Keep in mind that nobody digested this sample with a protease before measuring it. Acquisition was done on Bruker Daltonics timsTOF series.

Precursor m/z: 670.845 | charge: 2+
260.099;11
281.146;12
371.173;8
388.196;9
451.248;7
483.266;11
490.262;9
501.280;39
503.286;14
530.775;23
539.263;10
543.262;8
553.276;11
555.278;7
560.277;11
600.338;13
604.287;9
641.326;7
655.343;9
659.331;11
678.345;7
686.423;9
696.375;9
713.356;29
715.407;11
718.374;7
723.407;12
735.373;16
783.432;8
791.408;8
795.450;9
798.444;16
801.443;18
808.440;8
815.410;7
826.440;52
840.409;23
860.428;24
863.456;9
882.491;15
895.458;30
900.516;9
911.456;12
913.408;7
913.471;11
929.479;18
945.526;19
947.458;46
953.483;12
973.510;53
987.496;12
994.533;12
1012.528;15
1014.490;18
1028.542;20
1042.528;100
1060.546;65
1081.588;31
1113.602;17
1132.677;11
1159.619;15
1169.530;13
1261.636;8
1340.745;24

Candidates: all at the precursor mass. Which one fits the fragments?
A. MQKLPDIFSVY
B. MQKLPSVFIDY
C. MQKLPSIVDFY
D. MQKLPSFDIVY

Option A. Matched b and y ions by option: 13 for A, 7 for B, 10 for C and 11 for D.

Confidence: high, 99%
Peak assignments: 1042.53 = b9-H2O+; 1060.55 = b9+; 973.51 = b8+; 826.44 = b7+; 501.28 = b4+; 1081.59 = y9+; 713.36 = b6+; 530.78 = b9++; 840.41 = y7+; 798.44 = a7+; 1159.62 = b10+; 281.15 = y2+; 953.48 = y8+; 659.33 = PDIFSV internal; 483.27 = b4-H2O+; 260.10 = b2+; 388.20 = b3+; 808.44 = b7-H2O+; 371.17 = b3-NH3+